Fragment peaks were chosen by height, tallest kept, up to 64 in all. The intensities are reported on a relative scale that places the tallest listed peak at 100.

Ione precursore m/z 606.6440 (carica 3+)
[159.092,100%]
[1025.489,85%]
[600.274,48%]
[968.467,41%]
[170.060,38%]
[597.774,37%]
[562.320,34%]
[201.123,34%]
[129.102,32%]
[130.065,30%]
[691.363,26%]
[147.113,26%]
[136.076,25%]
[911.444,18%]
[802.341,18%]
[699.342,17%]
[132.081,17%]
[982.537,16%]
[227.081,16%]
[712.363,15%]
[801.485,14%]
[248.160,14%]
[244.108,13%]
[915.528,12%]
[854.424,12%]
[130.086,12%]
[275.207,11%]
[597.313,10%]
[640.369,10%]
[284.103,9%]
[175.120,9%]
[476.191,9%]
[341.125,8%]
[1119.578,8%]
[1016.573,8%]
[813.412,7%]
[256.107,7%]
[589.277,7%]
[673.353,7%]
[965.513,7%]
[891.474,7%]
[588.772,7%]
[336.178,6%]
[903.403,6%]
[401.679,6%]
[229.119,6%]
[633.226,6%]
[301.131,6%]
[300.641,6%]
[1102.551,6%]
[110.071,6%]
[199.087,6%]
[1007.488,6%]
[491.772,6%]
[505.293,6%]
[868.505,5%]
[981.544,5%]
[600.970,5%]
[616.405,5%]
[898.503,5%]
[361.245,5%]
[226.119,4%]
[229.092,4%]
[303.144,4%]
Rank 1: DRVNDVCTNGQDLIKK - 0.99
Modifications: none
Elemental formula: C74H128N24O27S
Monoisotopic mass: 1816.9101 Da
Peak identities: 147.113 y1, 275.207 y2, 616.405 y5, 801.485 y7, 915.528 y8, 1016.573 y9, 1119.578 y10, 600.274 b5, 300.641 b5 2+, 699.342 b6, 401.679 b7 2+, 903.403 b8, 129.102 y1-H2O, 130.086 y1-NH3, 898.503 y8-NH3, 1102.551 y10-NH3, 600.970 precursor-NH3 3+

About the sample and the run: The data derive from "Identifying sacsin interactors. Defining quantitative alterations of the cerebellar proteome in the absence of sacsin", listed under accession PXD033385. Species in the dataset: Homo sapiens and Mus musculus. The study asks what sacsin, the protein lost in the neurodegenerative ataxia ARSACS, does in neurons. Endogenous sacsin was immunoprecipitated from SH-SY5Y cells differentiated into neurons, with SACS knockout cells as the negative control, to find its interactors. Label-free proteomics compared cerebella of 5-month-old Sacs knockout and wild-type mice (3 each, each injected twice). Sample conditions: strain: C57BL/6; material: cerebellum; genotype: wild type; extract: whole tissue lysate (8 M urea); method: Orbitrap Exploris 480. The enzyme used for digestion was trypsin. Dissociation method: HCD.